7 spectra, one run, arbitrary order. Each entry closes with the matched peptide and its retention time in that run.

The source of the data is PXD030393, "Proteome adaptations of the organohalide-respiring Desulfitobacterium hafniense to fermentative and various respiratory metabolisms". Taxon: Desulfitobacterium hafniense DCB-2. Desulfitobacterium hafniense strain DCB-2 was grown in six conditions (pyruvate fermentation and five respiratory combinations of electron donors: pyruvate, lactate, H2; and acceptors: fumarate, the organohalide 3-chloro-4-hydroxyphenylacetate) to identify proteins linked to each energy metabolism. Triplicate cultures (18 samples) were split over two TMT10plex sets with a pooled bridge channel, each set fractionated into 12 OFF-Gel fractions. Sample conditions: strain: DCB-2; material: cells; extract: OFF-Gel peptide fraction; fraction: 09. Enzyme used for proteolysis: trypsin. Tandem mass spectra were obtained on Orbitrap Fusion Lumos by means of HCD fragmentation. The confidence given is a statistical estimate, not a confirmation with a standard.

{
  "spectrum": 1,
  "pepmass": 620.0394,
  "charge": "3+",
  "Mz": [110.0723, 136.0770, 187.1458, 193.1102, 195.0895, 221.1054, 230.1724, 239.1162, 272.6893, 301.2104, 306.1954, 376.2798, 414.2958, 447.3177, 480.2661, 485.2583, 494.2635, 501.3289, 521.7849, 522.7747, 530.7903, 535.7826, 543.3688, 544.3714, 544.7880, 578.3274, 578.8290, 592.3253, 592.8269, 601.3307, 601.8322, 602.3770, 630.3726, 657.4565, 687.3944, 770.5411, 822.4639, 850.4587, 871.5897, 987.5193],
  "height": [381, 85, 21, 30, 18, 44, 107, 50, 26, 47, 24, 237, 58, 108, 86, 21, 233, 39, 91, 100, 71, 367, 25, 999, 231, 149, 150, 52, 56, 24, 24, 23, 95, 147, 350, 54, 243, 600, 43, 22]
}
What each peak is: 110.0723 imm. H | 136.0770 imm. Y | 221.1054 int. HT-H2O | 230.1724 intact tag | 239.1162 int. HT | 272.6893 y3 2+ | 301.2104 b1 | 376.2798 y1 | 414.2958 b2 | 447.3177 y2 | 485.2583 b7-H2O 2+ | 494.2635 b7 2+ | 501.3289 b3 | 535.7826 b8-H2O 2+ | 544.3714 y3 | 544.7880 b8 2+ | 592.3253 b9-H2O 2+ | 592.8269 b9-H2O 2+ iso1 | 601.3307 b9 2+ | 601.8322 b9 2+ iso1 | 602.3770 a4 | 630.3726 b4 | 657.4565 y4 | 687.3944 b5 | 770.5411 y5 | 822.4639 a6 | 850.4587 b6 | 871.5897 y6 | 987.5193 b7
Possible peptides:
1. (tmt)-AISEGYHTLIPAK(tmt), probability 0.99
RT (min): 83.1

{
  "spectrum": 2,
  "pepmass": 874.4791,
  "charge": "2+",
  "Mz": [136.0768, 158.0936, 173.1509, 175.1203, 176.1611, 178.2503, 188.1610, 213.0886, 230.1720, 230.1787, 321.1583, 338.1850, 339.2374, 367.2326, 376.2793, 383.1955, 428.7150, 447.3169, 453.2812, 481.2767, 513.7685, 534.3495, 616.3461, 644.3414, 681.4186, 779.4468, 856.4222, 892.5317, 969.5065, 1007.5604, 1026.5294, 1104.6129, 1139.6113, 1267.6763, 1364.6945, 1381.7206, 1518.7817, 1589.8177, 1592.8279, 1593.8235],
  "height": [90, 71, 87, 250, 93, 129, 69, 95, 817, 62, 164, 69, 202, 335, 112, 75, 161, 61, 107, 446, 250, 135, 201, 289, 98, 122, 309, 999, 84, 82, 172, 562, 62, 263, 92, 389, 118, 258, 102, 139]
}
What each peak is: 136.0768 imm. Y | 158.0936 y1-NH3 | 175.1203 y1 | 213.0886 int. PD | 230.1720 intact tag | 321.1583 y2-NH3 | 338.1850 y2 | 339.2374 a1 | 367.2326 b1 | 383.1955 int. PDIG | 453.2812 a2 | 481.2767 b2 | 513.7685 b7 2+ | 616.3461 a3 | 644.3414 b3 | 779.4468 y7 | 856.4222 b5 | 892.5317 y8 | 969.5065 b6 | 1007.5604 y9 | 1026.5294 b7 | 1104.6129 y10 | 1139.6113 b8 | 1267.6763 y11 | 1364.6945 y12-NH3 | 1381.7206 y12
Possible peptides:
1. (tmt)-HNYPDIGLATVYR, probability 0.99
RT (min): 81.6

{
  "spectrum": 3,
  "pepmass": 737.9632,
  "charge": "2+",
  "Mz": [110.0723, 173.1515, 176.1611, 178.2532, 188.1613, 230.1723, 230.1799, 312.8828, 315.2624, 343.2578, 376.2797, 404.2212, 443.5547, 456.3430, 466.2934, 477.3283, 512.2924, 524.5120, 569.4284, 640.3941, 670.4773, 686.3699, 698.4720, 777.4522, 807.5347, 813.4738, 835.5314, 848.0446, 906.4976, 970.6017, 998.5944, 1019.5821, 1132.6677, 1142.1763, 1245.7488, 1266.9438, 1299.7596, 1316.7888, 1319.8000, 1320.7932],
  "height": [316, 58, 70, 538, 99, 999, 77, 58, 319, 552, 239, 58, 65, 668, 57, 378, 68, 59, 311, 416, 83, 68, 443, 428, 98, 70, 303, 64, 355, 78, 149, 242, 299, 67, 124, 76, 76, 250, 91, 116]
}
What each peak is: 110.0723 imm. H | 230.1723 intact tag | 315.2624 a1 | 343.2578 b1 | 376.2797 y1 | 456.3430 b2 | 477.3283 y2 | 569.4284 b3 | 640.3941 y3 | 670.4773 a4 | 698.4720 b4 | 777.4522 y4 | 807.5347 a5 | 835.5314 b5 | 906.4976 y5 | 970.6017 a6 | 998.5944 b6 | 1019.5821 y6 | 1132.6677 y7
Possible peptides:
1. (tmt)-ILIEHYTK(tmt), probability 0.99
RT (min): 79.0

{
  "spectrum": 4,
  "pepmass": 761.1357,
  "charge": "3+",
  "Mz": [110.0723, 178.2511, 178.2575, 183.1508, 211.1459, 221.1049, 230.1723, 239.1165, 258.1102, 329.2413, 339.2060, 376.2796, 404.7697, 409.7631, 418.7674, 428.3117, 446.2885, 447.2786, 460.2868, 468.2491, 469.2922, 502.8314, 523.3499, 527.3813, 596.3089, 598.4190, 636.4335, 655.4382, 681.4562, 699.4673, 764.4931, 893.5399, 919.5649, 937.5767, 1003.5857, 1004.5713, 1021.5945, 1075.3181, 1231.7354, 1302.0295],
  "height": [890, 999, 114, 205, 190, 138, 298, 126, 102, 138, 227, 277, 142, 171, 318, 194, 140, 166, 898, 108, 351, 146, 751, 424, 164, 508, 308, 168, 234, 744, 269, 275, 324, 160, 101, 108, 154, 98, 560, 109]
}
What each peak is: 110.0723 imm. H | 183.1508 int. IP-CO | 211.1459 int. IP | 221.1049 int. TH-H2O | 230.1723 intact tag | 239.1165 int. TH | 258.1102 int. QE | 329.2413 b1 | 339.2060 int. PLQ | 376.2796 y1 | 409.7631 b6-H2O 2+ | 418.7674 b6 2+ | 428.3117 b2 | 460.2868 b7-H2O 2+ | 468.2491 int. PLQE | 469.2922 b7 2+ | 523.3499 y2 | 527.3813 b3 | 596.3089 int. PLQEQ | 598.4190 b4 | 636.4335 y3 | 681.4562 b5-H2O | 699.4673 b5 | 764.4931 y4 | 893.5399 y5 | 919.5649 b7-H2O | 937.5767 b7 | 1003.5857 y6-H2O | 1004.5713 y6-NH3 | 1021.5945 y6 | 1231.7354 y8
Possible peptides:
1. (tmt)-VVVATHTIPLQEQIFK(tmt), probability 0.99
RT (min): 98.7

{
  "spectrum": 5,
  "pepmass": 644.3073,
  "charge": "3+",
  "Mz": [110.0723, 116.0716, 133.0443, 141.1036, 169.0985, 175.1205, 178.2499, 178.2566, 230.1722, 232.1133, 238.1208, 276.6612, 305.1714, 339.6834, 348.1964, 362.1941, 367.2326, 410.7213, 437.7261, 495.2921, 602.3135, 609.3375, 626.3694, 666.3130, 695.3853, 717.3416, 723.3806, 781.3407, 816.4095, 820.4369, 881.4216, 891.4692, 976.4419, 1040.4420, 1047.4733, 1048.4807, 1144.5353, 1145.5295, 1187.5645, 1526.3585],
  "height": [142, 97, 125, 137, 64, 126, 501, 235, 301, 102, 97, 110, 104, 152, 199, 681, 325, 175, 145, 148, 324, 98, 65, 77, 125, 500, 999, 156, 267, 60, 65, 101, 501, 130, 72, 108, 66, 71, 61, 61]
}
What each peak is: 110.0723 imm. H | 133.0443 imm. C(cam) | 141.1036 int. PA-CO | 169.0985 int. PA | 175.1205 y1 | 230.1722 intact tag | 276.6612 b3 2+ | 305.1714 b4 2+ | 362.1941 b5 2+ | 367.2326 b1 | 410.7213 b6 2+ | 437.7261 b7-NH3 2+ | 495.2921 b2 | 602.3135 y5-CH4SO | 609.3375 b4 | 666.3130 y5 | 695.3853 a5 | 717.3416 y6-CH4SO | 723.3806 b5 | 781.3407 y6 | 816.4095 y7-CH4SO | 820.4369 b6 | 891.4692 b7 | 976.4419 y8-CH4SO | 1040.4420 y8 | 1144.5353 y10-CH4SO | 1145.5295 y10-CH4SO iso1
Possible peptides:
1. (tmt)-HQGGNPAC(cam)VDAC(cam)IM(ox)R, probability 0.99
RT (min): 55.2

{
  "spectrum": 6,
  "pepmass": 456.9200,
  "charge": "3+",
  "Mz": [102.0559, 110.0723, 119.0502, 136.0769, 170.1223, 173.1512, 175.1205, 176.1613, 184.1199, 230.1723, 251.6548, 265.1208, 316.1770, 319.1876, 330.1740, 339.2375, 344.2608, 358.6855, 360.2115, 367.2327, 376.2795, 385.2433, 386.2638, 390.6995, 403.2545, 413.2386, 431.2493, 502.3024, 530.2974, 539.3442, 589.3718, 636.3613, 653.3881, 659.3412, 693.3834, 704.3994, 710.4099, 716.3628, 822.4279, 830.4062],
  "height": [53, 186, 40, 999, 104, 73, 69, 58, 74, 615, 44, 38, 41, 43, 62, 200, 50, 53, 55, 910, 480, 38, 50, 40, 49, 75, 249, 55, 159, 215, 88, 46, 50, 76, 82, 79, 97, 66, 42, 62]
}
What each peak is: 102.0559 imm. E | 110.0723 imm. H | 136.0769 imm. Y | 184.1199 b1 2+ | 230.1723 intact tag | 330.1740 b3 2+ | 339.2375 a1 | 358.6855 b4 2+ | 367.2327 b1 | 376.2795 y1 | 502.3024 a2 | 530.2974 b2 | 539.3442 y2 | 636.3613 y3-NH3 | 653.3881 y3 | 659.3412 b3 | 693.3834 y4-NH3 | 710.4099 y4 | 716.3628 b4 | 822.4279 y5-NH3 | 830.4062 b5
Possible peptides:
1. (tmt)-HYEGNYK(tmt), probability 0.99
RT (min): 50.8

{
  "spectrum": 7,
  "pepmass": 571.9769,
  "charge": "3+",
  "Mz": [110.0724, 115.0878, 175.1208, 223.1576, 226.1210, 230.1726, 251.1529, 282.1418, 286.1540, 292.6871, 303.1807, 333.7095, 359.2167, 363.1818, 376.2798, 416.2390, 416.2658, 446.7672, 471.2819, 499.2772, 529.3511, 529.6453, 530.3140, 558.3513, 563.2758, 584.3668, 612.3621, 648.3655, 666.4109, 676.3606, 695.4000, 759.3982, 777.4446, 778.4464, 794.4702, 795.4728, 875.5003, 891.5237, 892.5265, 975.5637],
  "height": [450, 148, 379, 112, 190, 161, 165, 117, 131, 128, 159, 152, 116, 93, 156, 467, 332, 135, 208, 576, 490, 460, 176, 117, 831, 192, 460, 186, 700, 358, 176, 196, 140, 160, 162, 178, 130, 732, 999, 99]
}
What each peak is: 110.0724 imm. H | 175.1208 y1 | 223.1576 int. HL-CO | 226.1210 int. PQ | 230.1726 intact tag | 251.1529 int. HL | 286.1540 y2-NH3 | 303.1807 y2 | 333.7095 y5 2+ | 359.2167 b1 | 363.1818 int. PQH | 416.2390 b2 | 416.2658 y3 | 499.2772 b3-CH4SO | 529.3511 y4 | 563.2758 b3 | 612.3621 b4-CH4SO | 648.3655 a4 | 666.4109 y5 | 676.3606 b4 | 759.3982 b5-CH4SO | 777.4446 y6-NH3 | 794.4702 y6 | 891.5237 y7
Possible peptides:
1. (tmt)-EGM(ox)IM(ox)PQHLIQR, probability 0.99
RT (min): 66.7